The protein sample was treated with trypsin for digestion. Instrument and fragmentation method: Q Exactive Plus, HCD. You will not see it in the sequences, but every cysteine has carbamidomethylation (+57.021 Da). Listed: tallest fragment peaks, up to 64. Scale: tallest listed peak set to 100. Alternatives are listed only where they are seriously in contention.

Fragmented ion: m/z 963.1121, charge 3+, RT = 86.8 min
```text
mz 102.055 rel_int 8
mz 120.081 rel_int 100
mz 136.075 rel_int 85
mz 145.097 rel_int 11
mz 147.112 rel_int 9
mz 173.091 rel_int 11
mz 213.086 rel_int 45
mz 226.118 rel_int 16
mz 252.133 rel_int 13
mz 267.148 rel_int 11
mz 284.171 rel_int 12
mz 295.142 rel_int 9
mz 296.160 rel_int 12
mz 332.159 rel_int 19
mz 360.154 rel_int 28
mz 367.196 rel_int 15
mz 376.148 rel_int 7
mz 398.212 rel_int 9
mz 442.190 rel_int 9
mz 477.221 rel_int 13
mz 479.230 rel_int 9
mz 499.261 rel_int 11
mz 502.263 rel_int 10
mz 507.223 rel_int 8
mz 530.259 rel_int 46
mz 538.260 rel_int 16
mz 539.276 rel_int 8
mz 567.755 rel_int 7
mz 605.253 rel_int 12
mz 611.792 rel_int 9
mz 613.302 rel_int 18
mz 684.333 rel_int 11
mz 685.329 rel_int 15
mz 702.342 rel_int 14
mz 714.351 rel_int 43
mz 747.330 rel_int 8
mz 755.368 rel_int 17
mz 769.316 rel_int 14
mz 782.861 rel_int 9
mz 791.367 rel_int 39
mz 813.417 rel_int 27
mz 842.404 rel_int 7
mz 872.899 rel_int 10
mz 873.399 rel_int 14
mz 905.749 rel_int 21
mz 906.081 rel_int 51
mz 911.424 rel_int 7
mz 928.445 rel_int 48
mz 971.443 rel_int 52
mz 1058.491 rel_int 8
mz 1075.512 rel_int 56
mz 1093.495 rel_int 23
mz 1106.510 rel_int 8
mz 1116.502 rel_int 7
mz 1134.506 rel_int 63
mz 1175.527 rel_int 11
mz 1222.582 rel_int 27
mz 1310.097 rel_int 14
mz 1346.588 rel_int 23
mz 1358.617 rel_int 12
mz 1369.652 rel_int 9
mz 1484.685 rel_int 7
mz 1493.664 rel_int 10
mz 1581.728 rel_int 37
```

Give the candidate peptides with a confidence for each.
{"ATPPTAYPQSEYPDFFFDVTNTNHK": "very high"}

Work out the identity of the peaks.
| m/z | ion |
|---|---|
| 147.112 | y1+ |
| 284.171 | y2+ |
| 398.212 | y3+ |
| 499.261 | y4+ |
| 613.302 | y5+ |
| 714.351 | y6+ |
| 813.417 | y7+ |
| 928.445 | y8+ |
| 1075.512 | y9+ |
| 538.260 | y9++ |
| 1222.582 | y10+ |
| 611.792 | y10++ |
| 1369.652 | y11+ |
| 685.329 | y11++ |
| 1484.685 | y12+ |
| 1581.728 | y13+ |
| 791.367 | y13++ |
| 872.899 | y14++ |
| 1093.495 | y18++ |
| 873.399 | y22+++ |
| 905.749 | y23+++ |
| 173.091 | b2+ |
| 367.196 | b4+ |
| 539.276 | b6+ |
| 702.342 | b7+ |
| 911.424 | y8-NH3+ |
| 1058.491 | y9-NH3+ |
| 782.861 | y13-NH3++ |
| 252.133 | b3-H2O+ |
| 684.333 | b7-H2O+ |
| 145.097 | a2+ |
| 213.086 | int. PD |
| 226.118 | int. PQ |
| 267.148 | int. FF-CO |
| 295.142 | int. FF |
| 296.160 | int. TPP |
| 332.159 | int. AYP |
| 360.154 | int. PDF |
| 376.148 | int. YPD |
| 442.190 | int. PQSE |
| 507.223 | int. PDFF |
| 530.259 | int. PPTAY |
| 605.253 | int. PQSEY |
| 769.316 | int. PDFFFD |
| 102.055 | imm(E) |
| 120.081 | imm(F) |
| 136.075 | imm(Y) |
| 906.081 | y23+++ 13C |